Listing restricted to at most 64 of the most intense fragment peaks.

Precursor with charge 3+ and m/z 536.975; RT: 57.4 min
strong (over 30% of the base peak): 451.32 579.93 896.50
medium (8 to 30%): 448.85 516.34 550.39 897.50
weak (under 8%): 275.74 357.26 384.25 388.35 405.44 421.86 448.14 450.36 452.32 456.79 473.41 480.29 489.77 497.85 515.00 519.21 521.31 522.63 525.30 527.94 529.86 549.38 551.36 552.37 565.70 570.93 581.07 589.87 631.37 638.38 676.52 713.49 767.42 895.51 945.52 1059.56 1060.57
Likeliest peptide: [TMTpro]-YLGEEYVK[TMTpro]
Chance of being right: 99%
Cleavages seen: 4 of 7 | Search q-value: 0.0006 | From protein: Serotransferrin (TF, P02787)
Ions assigned: b7 2+ = 579.93; y1 = 451.32; b5 = 896.50; y2 = 550.39; b5 2+ = 448.85; b5 iso1 = 897.50; b6 = 1059.56; y1 iso1 = 452.32; y3 2+ = 357.26; y2 iso1 = 551.36; y3 = 713.49; b4 = 767.42; b6 iso1 = 1060.57; y2 2+ = 275.74; b6-H2O 2+ = 521.31

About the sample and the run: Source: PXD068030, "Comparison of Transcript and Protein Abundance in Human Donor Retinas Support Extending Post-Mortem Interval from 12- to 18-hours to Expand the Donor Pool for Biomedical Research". The analysed material came from Homo sapiens. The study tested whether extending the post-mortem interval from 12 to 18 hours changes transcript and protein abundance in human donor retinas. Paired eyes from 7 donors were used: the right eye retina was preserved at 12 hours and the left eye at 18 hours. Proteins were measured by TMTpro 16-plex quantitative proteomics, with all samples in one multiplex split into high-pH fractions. The sample: material: retina (macular punch inferior to fovea); mixed in multiplex: post-mortem interval 12 h and 18 h, 7 donors; fraction: high pH fraction 26% acetonitrile. Digested with trypsin. Instrument used: Orbitrap Eclipse. Fragmentation used: CID. Fragments were measured at unit resolution, so match them within 0.5 m/z.